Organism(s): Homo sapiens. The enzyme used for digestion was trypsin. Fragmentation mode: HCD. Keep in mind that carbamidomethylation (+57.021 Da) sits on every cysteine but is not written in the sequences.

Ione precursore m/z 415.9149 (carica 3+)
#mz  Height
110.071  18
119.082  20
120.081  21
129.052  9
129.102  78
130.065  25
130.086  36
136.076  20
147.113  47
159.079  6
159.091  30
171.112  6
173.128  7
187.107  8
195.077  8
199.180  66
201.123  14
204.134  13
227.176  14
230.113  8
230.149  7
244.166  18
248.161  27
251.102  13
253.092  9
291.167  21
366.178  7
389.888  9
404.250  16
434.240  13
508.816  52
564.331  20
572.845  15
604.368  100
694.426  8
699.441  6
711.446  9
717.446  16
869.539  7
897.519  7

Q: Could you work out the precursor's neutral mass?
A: 1244.723 Da = 3 × (m/z − 1.00728).

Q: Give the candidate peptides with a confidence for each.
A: TQSRLLIWTK
Confidence in the match: confident

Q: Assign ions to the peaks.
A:
147.113,y(1)
248.161,y(2)
434.240,y(3)
508.816,y(8)++
572.845,y(9)++
230.113,b(2)
129.102,y(1)-H2O
130.086,y(1)-NH3
230.149,y(2)-H2O
564.331,y(9)-NH3++
159.091,immonium W

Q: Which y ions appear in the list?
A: y1, y2, y3, y8 and y9.

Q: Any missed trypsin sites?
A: 1, located after R4.